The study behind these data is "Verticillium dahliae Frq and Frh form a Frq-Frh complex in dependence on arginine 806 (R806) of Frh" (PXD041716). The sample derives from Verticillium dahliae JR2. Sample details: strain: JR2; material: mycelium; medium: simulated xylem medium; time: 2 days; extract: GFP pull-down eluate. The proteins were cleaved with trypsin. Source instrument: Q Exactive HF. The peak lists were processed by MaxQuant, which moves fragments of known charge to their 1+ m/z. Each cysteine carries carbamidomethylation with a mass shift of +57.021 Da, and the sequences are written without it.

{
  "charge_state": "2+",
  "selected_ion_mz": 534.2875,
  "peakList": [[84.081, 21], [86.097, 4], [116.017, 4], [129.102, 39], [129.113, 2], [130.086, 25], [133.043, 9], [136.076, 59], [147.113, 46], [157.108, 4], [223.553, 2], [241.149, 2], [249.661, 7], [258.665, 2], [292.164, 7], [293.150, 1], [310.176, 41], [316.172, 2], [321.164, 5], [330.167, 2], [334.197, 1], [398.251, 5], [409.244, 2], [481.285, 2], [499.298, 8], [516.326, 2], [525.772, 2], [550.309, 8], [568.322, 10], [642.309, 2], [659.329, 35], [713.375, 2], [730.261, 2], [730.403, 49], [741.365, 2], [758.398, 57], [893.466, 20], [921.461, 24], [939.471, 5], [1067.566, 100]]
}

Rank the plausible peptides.
RLQTCVYK
ID confidence: high

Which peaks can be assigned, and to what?
  84.081 immonium K-NH3
  86.097 immonium L/I
  129.102 y1-H2O
  129.113 a1
  130.086 y1-NH3
  133.043 immonium C(cam)
  136.076 immonium Y
  147.113 y1
  241.149 b4-H2O²⁺
  292.164 y2-H2O
  293.150 y2-NH3
  310.176 y2
  321.164 b5-H2O²⁺
  330.167 b5²⁺
  398.251 b3
  409.244 y3
  481.285 b4-H2O
  499.298 b4
  525.772 parent-NH3²⁺
  659.329 b5
  730.403 a6
  741.365 b6-NH3
  758.398 b6
  893.466 a7
  921.461 b7
  1067.566 parent

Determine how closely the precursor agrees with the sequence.
Compared with the calculated m/z (534.2870), the error amounts to +1.0 ppm.